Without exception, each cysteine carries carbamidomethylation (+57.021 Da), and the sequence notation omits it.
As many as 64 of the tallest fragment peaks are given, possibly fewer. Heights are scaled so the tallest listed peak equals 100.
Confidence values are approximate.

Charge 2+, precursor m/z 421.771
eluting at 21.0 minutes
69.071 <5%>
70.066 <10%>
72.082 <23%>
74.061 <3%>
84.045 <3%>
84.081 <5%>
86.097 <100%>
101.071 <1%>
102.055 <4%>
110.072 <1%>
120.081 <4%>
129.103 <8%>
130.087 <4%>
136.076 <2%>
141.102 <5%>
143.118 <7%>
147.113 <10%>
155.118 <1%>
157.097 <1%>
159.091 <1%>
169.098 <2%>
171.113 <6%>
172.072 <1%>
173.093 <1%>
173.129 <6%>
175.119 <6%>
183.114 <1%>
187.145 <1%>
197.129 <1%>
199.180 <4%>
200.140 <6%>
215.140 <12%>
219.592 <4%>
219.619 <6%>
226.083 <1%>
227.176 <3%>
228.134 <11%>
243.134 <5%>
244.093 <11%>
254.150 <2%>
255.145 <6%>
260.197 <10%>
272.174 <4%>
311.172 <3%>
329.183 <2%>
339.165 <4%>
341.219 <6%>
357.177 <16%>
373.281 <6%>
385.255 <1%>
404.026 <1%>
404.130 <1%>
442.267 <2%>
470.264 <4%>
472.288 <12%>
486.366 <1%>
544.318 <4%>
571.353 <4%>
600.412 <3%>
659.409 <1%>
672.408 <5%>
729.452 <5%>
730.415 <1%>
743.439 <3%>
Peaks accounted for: {"147.113": "y1", "260.197": "y2", "373.281": "y3", "486.366": "y4", "600.412": "y5", "729.452": "y6", "243.134": "b2", "357.177": "b3", "470.264": "b4", "129.103": "y1-H2O", "130.087": "y1-NH3", "339.165": "b3-H2O", "215.140": "a2", "329.183": "a3", "442.267": "a4", "199.180": "internal II-CO", "200.140": "internal NI-CO", "226.083": "internal EN-H2O", "227.176": "internal II", "228.134": "internal NI", "244.093": "internal EN", "341.219": "internal NII", "84.045": "E-H2O immonium", "84.081": "K-NH3 immonium", "86.097": "L/I immonium", "102.055": "E immonium"}
Matches:
1. IENIIIK (likely)
2. IENLILK (unlikely)
These differ only by I and L, which have the same mass.
Measured neutral mass: 841.527 Da

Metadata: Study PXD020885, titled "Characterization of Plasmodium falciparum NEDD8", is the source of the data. Organism(s): Saccharomyces cerevisiae. Recorded for this sample: strain: BY4741; material: anti-HA immunoprecipitate of cell lysate; genotype: rub1 deletion expressing HA-tagged P. falciparum NEDD8; treatment: anti-HA immunoprecipitation; medium: YPD; extract: in-gel tryptic digest. Peptides were produced with trypsin as the protease. Instrument: Q Exactive HF; fragmentation: HCD.